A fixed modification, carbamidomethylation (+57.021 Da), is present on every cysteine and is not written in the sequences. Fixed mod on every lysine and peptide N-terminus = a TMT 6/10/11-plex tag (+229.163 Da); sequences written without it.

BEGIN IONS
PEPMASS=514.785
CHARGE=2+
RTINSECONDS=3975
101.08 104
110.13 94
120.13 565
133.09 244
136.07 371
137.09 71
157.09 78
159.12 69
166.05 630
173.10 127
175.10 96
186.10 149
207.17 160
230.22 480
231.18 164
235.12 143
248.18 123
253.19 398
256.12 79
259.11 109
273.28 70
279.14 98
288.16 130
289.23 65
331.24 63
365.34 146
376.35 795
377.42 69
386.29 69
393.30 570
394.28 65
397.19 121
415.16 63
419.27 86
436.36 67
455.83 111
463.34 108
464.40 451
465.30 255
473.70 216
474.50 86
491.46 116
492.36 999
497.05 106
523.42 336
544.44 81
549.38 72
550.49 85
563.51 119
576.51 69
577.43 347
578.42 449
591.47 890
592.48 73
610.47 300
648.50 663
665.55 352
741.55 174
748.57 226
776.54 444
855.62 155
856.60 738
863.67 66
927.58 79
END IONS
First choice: YVVGQSF
Confidence in the match: confident
Close rivals: none in contention
Formula: C46[13C]4H74N9[15N]O13
From protein: ATP-dependent clpX-like chaperone, mitochondrial (CLPX, O76031)
Taxon: Homo sapiens
Cleavage: one end was not made by the enzyme
Interpreted peaks: imm. F = 120.13, imm. Y = 136.07, y1 = 166.05, y2-H2O = 235.12, y2 = 253.19, a1 = 365.34, b1 = 393.30, b1 13C = 394.28, a2 = 464.40, b2 = 492.36, a3 = 563.51, b3 = 591.47, b3 13C = 592.48, b4 = 648.50, b5 = 776.54, b6 = 863.67

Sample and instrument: The sample was obtained from Homo sapiens. Proteins were proteolysed with trypsin. Tandem mass spectra were obtained on Orbitrap Fusion by means of HCD fragmentation. Fragment m/z values are accurate only to about 0.5.